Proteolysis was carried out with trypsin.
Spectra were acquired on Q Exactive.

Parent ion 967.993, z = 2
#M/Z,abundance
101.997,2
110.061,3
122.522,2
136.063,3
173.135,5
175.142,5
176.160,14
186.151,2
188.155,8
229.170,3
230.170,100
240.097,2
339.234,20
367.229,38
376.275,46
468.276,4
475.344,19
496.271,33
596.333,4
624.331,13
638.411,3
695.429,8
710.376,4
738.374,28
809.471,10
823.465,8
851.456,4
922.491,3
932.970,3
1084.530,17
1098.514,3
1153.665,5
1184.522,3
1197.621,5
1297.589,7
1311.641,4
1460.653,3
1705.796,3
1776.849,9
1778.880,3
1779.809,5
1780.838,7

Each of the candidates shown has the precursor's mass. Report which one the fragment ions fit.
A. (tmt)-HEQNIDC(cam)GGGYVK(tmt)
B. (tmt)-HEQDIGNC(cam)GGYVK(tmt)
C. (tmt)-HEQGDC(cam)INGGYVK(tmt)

A fits best. Count of matched b and y ions: 15 for A, 10 for B and 10 for C.

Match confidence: confident
Fragment assignments:
  376.275 y1 +K(tmt)
  475.344 y2 +V
  638.411 y3 +Y
  695.429 y4 +G
  809.471 y6 +GG
  1084.530 y8 +DC(cam)
  1197.621 y9 +I
  1311.641 y10 +N
  367.229 b1 +(tmt)-H
  496.271 b2 +E
  624.331 b3 +Q
  738.374 b4 +N
  851.456 b5 +I
  1297.589 b10
  1460.653 b11 +Y
  339.234 a1
  468.276 a2
  596.333 a3
  710.376 a4
  823.465 a5
  230.170 tag ion